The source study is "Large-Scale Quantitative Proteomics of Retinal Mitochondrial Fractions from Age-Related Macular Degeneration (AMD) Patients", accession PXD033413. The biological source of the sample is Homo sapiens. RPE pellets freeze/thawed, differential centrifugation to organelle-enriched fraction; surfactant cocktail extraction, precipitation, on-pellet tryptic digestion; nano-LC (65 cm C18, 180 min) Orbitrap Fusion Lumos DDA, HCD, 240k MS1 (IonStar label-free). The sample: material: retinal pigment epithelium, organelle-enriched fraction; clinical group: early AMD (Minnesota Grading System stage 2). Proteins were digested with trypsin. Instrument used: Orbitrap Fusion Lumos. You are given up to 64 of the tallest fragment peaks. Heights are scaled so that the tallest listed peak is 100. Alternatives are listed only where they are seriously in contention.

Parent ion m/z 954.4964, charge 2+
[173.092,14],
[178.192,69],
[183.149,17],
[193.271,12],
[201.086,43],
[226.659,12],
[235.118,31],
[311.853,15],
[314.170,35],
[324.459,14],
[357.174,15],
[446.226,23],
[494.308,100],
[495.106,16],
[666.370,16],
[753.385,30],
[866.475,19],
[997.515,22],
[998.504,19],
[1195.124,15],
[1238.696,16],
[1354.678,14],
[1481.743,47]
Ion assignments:
a2	173.09
b2	201.09
internal PH	235.12
b3	314.17
internal DLQ	357.17
y4	494.31
y7	753.39
y8	866.48
y9	997.52
y14	1481.74
Candidate: AEILGADLQMLSGDPHLK
Match confidence: very likely, 90%
Not ruled out: none found
Calculated monoisotopic mass: 1906.9822 Da; Mass error: -2.1 ppm; Cleavages seen: 7 of 17; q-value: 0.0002; Protein match: Retinol-binding protein 3 (RBP3, P10745); Location: 982-999; Species: Homo sapiens; Stretches of unproven order: A1-E2, G5-Q9, S12-D14, P15-K18